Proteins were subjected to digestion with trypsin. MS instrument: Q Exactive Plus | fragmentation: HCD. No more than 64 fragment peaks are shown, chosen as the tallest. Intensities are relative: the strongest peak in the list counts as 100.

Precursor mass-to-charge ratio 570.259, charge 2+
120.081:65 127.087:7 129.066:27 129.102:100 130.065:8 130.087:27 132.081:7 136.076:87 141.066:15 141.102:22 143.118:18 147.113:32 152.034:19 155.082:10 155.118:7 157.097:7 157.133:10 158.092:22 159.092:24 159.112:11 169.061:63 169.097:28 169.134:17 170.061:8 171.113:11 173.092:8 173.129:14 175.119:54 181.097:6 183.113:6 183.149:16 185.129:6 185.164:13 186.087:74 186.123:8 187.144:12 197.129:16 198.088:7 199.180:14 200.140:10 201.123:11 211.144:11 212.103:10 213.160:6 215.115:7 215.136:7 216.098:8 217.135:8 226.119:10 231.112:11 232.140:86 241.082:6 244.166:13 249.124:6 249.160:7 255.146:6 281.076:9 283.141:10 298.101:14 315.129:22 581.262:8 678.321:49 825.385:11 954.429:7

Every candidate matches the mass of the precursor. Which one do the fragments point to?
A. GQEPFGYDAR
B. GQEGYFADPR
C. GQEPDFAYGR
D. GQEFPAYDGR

Best fit: D
Count the b and y ions that match: 6 for A, 5 for B, 6 for C and 8 for D.

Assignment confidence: 99%
Peak labels:
  120.08 imm F
  136.08 imm Y
  141.10 int. PA-CO
  158.09 a2
  169.06 b2-NH3
  169.10 int. PA
  175.12 y1
  186.09 b2
  215.12 y2-NH3
  232.14 y2
  298.10 b3-NH3
  315.13 b3
  581.26 y5
  678.32 y6
  825.39 y7
  954.43 y8